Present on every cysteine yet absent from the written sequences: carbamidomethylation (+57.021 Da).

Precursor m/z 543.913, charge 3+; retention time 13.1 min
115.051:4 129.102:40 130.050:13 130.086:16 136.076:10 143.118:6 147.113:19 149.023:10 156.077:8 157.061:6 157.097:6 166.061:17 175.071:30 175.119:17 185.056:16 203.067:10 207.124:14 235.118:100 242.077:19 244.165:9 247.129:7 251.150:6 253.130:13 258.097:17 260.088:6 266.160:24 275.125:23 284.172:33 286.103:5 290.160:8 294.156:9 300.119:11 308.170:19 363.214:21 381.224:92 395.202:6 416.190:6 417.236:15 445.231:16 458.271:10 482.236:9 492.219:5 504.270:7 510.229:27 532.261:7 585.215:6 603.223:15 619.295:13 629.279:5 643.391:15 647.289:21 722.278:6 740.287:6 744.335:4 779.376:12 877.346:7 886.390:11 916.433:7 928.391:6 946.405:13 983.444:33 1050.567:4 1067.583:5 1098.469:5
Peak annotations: 147.11 = y1+ +K | 284.17 = y2+ +H | 381.22 = y3+ +P | 886.39 = y8+ | 983.44 = y9+ +P | 492.22 = y9++ | 629.28 = y11++ +HH | 203.07 = b2+ +DS | 260.09 = b3+ +G | 510.23 = b5+ +LH | 647.29 = b6+ +H | 744.34 = b7+ +P | 416.19 = b8++ +S | 946.41 = b9+ +D | 129.10 = y1-H2O+ | 130.09 = y1-NH3+ | 266.16 = y2-H2O+ | 363.21 = y3-H2O+ | 185.06 = b2-H2O+ | 242.08 = b3-H2O+ | 928.39 = b9-H2O+ | 175.07 = a2+ | 482.24 = a5+ | 619.30 = a6+ | 300.12 = internal-PSD | 308.17 = internal-GLH | 395.20 = internal-SGLH | 445.23 = internal-GLHH | 603.22 = internal-PSDSTD
Proposed sequence: DSGLHHPSDSTDPHK [0.99]
Calculated mass: 1628.7179 Da
Intensity explained: 57%
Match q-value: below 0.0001
Source protein: ANK_REP_REGION domain-containing protein (A0A3Q0KJ74)
Location: 496-510
Organism: Schistosoma mansoni

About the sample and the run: The sample derives from Schistosoma mansoni. The sample: material: male head; time: adult, 45 days after mouse infection; sex: male. Proteolytic enzyme: trypsin.